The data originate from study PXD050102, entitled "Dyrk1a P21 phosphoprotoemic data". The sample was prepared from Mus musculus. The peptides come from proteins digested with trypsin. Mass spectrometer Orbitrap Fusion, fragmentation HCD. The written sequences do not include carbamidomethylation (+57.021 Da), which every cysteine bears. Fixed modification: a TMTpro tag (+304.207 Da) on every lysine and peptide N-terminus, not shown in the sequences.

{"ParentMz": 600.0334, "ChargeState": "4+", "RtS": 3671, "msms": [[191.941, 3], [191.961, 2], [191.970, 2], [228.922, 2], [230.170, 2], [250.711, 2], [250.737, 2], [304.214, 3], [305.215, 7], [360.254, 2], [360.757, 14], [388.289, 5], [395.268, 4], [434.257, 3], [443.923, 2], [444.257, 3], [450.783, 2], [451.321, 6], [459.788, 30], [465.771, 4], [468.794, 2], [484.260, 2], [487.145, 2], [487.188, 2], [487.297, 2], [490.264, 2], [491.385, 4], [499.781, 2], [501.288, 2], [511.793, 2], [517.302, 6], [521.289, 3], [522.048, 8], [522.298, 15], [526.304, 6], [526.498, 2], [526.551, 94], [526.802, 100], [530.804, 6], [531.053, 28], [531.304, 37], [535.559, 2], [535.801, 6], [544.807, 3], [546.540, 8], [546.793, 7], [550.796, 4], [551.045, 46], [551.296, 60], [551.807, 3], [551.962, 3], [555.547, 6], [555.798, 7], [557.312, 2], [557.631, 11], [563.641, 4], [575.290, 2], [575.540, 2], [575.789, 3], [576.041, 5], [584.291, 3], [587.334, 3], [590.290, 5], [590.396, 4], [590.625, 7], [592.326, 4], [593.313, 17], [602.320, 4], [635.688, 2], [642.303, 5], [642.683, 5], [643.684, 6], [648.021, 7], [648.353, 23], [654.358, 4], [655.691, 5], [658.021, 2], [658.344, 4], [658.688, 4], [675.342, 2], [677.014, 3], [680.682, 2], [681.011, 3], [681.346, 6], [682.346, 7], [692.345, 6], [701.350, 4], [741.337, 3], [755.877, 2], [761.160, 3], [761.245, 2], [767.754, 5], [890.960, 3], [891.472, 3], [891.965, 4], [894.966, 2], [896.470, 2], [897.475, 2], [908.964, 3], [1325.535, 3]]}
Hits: {"ESALS[+79.9663]RAS[+79.9663]DES[+79.9663]LRK": 0.85}
Modified residues: phosphorylation on S5, phosphorylation on S8 and phosphorylation on S11 | Formula: C78[13C]14H162N23[15N]4O40P3 | Precursor error: +0.4 ppm | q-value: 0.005 | Species: Mus musculus | Order not fixed by the main ion series: L4-E10
Peak annotations: {"y2^2+": 304.214, "tag ion": 305.215, "y3^2+": 360.757, "y4-H3PO4^2+": 395.268, "b1": 434.257, "y4^2+": 444.257, "y1": 451.321, "y5-H3PO4^2+": 459.788, "b6-H3PO4^2+": 465.771, "b7-H3PO4^2+": 501.288, "y6-H3PO4^2+": 517.302, "b2": 521.289, "precursor-H3PO4^4+": 575.540, "precursor-H3PO4^4+ M+1": 575.789, "precursor-H3PO4^4+ M+2": 576.041, "y2-NH3": 590.396, "b3": 592.326, "b9-H3PO4^2+": 642.303}